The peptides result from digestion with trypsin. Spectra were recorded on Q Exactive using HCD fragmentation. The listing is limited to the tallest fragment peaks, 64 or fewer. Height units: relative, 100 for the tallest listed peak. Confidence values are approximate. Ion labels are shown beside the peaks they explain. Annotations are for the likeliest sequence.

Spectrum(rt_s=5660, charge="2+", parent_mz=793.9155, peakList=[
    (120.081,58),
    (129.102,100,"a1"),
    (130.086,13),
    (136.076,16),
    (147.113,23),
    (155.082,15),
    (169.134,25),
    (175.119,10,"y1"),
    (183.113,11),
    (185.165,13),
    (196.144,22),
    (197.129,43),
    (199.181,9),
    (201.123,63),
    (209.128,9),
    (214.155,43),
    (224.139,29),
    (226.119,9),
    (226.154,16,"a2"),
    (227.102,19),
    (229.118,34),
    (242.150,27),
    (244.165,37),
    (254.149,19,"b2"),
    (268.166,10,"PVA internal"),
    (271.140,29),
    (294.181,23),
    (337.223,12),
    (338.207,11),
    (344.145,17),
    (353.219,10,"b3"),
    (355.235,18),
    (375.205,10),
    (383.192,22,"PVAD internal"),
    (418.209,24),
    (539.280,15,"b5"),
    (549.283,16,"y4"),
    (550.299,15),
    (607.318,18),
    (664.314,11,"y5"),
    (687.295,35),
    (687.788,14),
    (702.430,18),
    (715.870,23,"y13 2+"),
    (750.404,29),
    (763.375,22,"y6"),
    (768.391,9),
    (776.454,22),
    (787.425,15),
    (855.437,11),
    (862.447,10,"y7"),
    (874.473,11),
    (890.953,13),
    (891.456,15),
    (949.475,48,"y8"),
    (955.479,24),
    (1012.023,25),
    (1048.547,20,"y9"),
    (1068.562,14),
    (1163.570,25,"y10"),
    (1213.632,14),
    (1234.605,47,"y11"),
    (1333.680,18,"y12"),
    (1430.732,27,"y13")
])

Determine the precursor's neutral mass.
The value is 1585.816 Da, the product of (m/z − 1.00728) and 2.

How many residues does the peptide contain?
Residue count: 14.

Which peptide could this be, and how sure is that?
{"(cam)-VPVADVSVVDLTC(cam)R": "very likely, 85%", "something unlisted": "long shot, 15%"}

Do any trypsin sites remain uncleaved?
None present.

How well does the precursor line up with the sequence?
Against the calculated m/z of 793.9140, the error is +1.9 ppm.